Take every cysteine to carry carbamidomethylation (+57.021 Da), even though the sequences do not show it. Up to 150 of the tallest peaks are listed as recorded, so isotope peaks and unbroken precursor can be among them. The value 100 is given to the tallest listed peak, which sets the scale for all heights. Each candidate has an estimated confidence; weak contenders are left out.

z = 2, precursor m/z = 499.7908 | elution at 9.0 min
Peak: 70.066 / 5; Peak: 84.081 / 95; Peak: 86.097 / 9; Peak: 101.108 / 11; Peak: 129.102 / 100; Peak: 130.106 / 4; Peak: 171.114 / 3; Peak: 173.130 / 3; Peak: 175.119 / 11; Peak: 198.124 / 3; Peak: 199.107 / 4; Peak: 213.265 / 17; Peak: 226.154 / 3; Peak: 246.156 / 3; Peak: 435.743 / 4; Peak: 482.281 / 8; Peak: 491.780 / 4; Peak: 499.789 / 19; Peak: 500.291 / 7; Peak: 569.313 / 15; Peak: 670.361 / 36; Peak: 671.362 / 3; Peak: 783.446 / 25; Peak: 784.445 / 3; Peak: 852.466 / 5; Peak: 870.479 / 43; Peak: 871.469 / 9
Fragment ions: 84.081 = imm. K-NH3, 86.097 = imm. L/I, 101.108 = a1, 171.114 = int(VA), 175.119 = y1, 198.124 = b2-H2O, 199.107 = b2-NH3, 246.156 = y2, 435.743 = y8²⁺, 482.281 = y4, 499.789 = p²⁺, 500.291 = p²⁺ iso1, 569.313 = y5, 670.361 = y6, 671.362 = y6 iso1, 783.446 = y7, 784.445 = y7 iso1, 852.466 = y8-H2O, 870.479 = y8
Candidates, best first:
#1 KSITSHVAR (confident, 99%)
Formula: C42H75N15O13; Precursor error: +0.2 ppm; Cleavages seen: 7 of 8; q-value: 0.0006; Species: Dreissena polymorpha; Observed mass: 997.567 Da; Residues the ladder does not order: H6-V7

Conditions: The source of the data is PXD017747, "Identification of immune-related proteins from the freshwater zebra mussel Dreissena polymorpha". Organism: Dreissena polymorpha. Protein cleavage by trypsin. Measured on Q Exactive HF.